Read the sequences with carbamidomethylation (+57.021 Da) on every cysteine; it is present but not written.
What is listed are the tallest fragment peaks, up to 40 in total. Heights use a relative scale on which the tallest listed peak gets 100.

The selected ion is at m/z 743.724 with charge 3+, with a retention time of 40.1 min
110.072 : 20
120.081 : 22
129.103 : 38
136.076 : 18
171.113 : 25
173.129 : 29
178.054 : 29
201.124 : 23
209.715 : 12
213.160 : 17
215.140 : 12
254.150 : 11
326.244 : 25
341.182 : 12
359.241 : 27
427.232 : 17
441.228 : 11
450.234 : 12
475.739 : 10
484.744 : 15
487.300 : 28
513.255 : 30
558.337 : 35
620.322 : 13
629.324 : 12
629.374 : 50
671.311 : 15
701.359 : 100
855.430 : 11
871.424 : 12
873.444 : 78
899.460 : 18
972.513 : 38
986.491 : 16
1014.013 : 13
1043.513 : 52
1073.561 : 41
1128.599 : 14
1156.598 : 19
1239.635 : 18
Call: SRLETNPTSGLTVEDAAQRLA (confidence 99%)
Mods: none; Molecular formula: C92H157N29O35; Calculated monoisotopic mass: 2228.1397 Da; Share of listed intensity explained: 74%; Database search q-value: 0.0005; Measured neutral mass: 2228.150 Da; Cleavage: one end was not made by the enzyme; Stretches of unproven order: S1-N6, P7-T8, E14-D15, L20-A21
Explained peaks: 359.241 (y3), 487.300 (y4), 558.337 (y5), 629.374 (y6), 873.444 (y8), 972.513 (y9), 1073.561 (y10), 701.359 (b6), 899.460 (b8), 450.234 (b8²⁺), 986.491 (b9), 1043.513 (b10), 1156.598 (b11), 629.324 (b12²⁺), 1014.013 (b19²⁺), 855.430 (y8-H2O), 441.228 (b8-H2O²⁺), 484.744 (b9-H2O²⁺), 513.255 (b10-H2O²⁺), 1239.635 (b12-H2O), 620.322 (b12-H2O²⁺), 1128.599 (a11), 171.113 (internal GL), 173.129 (internal TV-CO), 201.124 (internal TV), 215.140 (internal LT)

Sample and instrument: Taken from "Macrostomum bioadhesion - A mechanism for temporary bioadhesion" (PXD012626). Sample species: Macrostomum lignano. Experimental condition: strain: DV1; material: tail tissue; extract: deglycosylated. Digested with Lys-N. Spectra were recorded on Q Exactive using HCD fragmentation.